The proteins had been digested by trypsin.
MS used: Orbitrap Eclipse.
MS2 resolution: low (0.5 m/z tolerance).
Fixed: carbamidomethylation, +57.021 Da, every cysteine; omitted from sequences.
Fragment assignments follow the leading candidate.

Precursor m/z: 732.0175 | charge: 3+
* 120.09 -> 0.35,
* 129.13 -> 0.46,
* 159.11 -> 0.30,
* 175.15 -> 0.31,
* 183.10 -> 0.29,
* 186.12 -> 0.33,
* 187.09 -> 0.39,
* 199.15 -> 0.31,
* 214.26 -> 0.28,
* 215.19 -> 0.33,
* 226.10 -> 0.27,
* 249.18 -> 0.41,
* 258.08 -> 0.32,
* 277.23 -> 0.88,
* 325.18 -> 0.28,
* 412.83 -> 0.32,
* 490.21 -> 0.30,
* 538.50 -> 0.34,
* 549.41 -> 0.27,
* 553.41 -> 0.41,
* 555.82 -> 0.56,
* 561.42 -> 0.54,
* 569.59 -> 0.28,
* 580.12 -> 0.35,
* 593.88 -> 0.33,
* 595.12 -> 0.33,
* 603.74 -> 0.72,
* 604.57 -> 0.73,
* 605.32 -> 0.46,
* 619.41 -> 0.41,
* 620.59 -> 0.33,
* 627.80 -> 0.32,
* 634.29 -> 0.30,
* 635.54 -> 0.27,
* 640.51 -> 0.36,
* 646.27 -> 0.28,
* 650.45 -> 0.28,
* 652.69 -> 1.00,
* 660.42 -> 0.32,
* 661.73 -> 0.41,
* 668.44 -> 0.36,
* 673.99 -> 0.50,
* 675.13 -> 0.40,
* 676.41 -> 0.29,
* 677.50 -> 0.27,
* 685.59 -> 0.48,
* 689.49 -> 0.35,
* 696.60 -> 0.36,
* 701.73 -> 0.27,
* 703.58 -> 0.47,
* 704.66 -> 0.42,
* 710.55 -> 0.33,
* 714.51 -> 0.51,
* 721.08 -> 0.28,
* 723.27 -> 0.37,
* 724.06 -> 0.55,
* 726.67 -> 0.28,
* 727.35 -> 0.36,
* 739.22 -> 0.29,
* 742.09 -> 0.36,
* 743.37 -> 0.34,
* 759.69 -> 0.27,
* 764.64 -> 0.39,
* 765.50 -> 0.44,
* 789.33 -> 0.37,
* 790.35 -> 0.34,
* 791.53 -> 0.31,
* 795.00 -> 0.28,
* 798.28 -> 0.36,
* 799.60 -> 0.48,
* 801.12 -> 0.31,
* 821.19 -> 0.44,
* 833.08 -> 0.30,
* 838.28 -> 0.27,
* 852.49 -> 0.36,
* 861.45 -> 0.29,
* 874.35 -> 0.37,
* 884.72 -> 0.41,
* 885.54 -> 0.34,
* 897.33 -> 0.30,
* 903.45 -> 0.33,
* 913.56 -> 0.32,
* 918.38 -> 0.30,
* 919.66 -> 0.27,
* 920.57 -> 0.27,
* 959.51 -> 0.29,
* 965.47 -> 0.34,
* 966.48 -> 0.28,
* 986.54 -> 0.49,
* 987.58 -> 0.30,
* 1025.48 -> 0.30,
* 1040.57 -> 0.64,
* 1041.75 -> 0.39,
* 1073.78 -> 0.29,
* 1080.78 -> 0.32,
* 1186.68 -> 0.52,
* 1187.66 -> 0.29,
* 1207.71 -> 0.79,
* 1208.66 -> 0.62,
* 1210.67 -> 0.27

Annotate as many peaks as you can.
{"y11": 1207.71, "y11++": 604.57, "y11 isotope": 1208.66, "y10++": 555.82, "y5": 561.42, "y12++": 661.73, "y17++": 903.45, "b4": 490.21, "a9": 959.51}

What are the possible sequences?
LCDTVNVANPSDSLM(+15.99)TLAEK (0.98)

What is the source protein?
Filamin/ABP280 repeat-containing protein (TGME49_285990, S8GR55), residues 741 to 760.